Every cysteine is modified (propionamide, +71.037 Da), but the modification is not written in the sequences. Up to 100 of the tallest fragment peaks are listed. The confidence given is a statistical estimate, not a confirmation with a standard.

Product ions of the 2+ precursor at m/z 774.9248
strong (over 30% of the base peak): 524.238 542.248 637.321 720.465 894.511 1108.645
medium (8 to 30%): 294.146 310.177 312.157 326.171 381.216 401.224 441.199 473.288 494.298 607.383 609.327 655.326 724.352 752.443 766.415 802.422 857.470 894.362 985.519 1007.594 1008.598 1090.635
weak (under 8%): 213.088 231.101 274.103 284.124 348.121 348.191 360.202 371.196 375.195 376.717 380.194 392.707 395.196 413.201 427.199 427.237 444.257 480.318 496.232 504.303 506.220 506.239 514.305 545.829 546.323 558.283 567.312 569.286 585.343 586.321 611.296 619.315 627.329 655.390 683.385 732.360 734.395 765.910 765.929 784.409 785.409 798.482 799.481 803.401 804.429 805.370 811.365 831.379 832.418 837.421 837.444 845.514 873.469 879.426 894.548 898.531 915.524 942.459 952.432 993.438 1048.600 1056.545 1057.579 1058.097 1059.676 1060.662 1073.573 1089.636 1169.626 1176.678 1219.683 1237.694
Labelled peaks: 310.18 y2; 381.22 y3; 494.30 y4; 607.38 y5; 720.47 y6; 894.51 y7; 1007.59 y8; 504.30 y8++; 1108.65 y9; 1237.69 y10; 312.16 b3; 441.20 b4; 542.25 b5; 655.33 b6; 942.46 b8; 1090.64 y9-H2O; 545.83 y9-H2O++; 546.32 y9-NH3++; 1219.68 y10-H2O; 294.15 b3-H2O; 524.24 b5-H2O; 637.32 b6-H2O; 811.37 b7-H2O; 413.20 a4; 765.91 precursor-H2O++; 766.42 precursor-NH3++; 348.19 internal LAY; 401.22 internal ICL; 514.31 internal ICLL; 1008.60 y8 13C
Proposed sequence: [-17.0265]-QSLETICLLLAYK (99%)
Modifications: cyclisation to pyroglutamate on the N-terminus; Mass error: +5.2 ppm; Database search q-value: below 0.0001; Neutral mass: 1547.835 Da; Order not shown by the fragments: Q1-L3, Y12-K13

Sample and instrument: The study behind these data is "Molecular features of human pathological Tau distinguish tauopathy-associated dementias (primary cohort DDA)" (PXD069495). The sample was taken from Homo sapiens. Sample details: material: cerebral cortex; clinical group: chronic traumatic encephalopathy; extract: sarkosyl-insoluble fraction. Peptides were produced with trypsin as the protease. The instrument in this experiment was timsTOF Pro.